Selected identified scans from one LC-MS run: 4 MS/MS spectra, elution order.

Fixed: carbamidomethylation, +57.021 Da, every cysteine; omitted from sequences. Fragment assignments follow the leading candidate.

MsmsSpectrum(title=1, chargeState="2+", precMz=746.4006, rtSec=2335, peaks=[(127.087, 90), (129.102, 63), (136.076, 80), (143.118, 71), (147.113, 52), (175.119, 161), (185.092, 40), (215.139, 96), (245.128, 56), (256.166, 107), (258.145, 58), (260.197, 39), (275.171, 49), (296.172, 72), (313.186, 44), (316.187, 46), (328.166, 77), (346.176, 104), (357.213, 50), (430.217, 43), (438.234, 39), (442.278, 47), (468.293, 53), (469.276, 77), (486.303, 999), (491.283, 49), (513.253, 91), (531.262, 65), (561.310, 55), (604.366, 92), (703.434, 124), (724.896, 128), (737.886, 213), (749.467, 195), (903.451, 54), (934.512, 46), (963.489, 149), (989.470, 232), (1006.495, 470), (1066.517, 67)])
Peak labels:
y4 486.303
b8 1006.495
b8-NH3 989.470
precursor-NH3++ 737.886
y1 175.119
internal-TL 215.139
imm Y 136.076
y4-NH3 469.276
b2-NH3 296.172
y9 1066.517
y8 903.451
y4-H2O 468.293
Shortlist:
1. (+43.01)-RLLYNSTDPTLR	0.90
PTMs: carbamylation on the N-terminus | Error: +1.7 ppm | Precursor neutral mass: 1490.787 Da

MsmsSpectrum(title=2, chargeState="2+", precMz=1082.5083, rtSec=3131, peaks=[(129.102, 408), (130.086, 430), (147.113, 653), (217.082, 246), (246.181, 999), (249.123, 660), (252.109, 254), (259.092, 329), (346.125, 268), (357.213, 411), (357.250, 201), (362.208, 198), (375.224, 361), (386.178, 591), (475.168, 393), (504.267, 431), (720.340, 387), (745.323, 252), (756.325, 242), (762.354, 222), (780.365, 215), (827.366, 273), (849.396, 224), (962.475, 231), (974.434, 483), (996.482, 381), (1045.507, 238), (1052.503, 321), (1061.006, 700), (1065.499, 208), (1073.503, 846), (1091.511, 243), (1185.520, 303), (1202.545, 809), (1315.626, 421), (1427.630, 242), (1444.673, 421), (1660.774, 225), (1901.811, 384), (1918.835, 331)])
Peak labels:
y2 246.181
b10 1073.503
b11 1202.545
y1 147.113
b3 386.178
b9 974.434
y4 504.267
y1-NH3 130.086
b12 1315.626
b13 1444.673
y3-H2O 357.213
y1-H2O 129.102
internal-ESEE 475.168
y6 720.340
b17-NH3 1901.811
y18++ 996.482
y3 375.224
b17 1918.835
internal-EE 259.092
b11-NH3 1185.520
b8 827.366
internal-ESE 346.125
internal-ES 217.082
y9 1091.511
b7 756.325
a10 1045.507
y8 962.475
Shortlist:
1. (+43.01)-EGRPSGEAFVELESEEEVK	0.99
PTMs: carbamylation on the N-terminus | Error: +2.4 ppm | Precursor neutral mass: 2163.002 Da

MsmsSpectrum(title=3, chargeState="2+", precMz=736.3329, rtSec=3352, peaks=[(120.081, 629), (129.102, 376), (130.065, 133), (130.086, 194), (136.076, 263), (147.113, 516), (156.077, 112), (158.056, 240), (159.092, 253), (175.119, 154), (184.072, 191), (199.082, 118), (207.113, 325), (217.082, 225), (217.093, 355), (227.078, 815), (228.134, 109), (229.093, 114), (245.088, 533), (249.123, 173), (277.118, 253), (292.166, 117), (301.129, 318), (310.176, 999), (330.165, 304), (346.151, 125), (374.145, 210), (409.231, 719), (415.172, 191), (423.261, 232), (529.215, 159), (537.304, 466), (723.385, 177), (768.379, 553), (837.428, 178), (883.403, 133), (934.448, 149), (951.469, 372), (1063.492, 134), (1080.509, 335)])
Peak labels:
y2 310.176
b3-H2O 227.078
imm F 120.081
b3 245.088
y1 147.113
y4 537.304
y1-H2O 129.102
y7 951.469
a3 217.093
y8 1080.509
internal-NW 301.129
imm Y 136.076
internal-FE 277.118
imm W 159.092
b2 158.056
y3 423.261
b4-H2O 374.145
y1-NH3 130.086
internal-NNW 415.172
y6 837.428
y5 723.385
internal-FE-CO 249.123
internal-NNWN 529.215
y7-NH3 934.448
y8-NH3 1063.492
y2-H2O 292.166
internal-NN 229.093
internal-NI 228.134
Shortlist:
1. (+43.01)-GGSFENNWNIYK	0.99
PTMs: carbamylation on the N-terminus | Error: -1.0 ppm | Precursor neutral mass: 1470.651 Da
Likely interfering peptide: TDLAWDPFDPHR/2 at m/z 735.35, with y1 175.119, b2 217.082, b3 330.165, y3 409.231, y6 768.379, y7 883.403

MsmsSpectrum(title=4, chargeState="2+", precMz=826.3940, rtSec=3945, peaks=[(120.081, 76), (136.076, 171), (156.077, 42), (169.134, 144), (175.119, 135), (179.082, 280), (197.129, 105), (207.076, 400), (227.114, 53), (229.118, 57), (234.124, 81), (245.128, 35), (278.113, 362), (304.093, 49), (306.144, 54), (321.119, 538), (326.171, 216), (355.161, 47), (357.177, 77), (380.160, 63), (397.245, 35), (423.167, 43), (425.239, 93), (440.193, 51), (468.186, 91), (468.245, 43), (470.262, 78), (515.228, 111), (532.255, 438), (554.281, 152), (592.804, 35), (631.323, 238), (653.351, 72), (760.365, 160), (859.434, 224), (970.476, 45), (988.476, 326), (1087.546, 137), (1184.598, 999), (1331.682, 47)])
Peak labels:
y10 1184.598
b2 321.119
y4 532.255
b1 207.076
y8 988.476
a1 179.082
y5 631.323
y7 859.434
internal-PVE 326.171
imm Y 136.076
y6 760.365
internal-PVEVE 554.281
internal-PV-CO 169.134
y9 1087.546
y1 175.119
y4-NH3 515.228
internal-PV 197.129
internal-PVEV 425.239
b3 468.186
imm F 120.081
internal-PVEVEV 653.351
internal-VE 229.118
a3 440.193
b2-NH3 304.093
internal-FP 245.128
y10++ 592.804
Shortlist:
1. (+43.01)-YNFPVEVEVPMER	0.99
PTMs: carbamylation on the N-terminus | Error: +1.4 ppm | Precursor neutral mass: 1650.773 Da

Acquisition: Species sampled: Homo sapiens. Experimental condition: clinical group: histologically normal; time: adult; material: monocytes; extract: basic reversed-phase peptide fractionation; method: basic reversed-phase fractionation, LTQ Orbitrap Elite; fraction: 10. The protease here was trypsin. MS/MS fragmentation: HCD.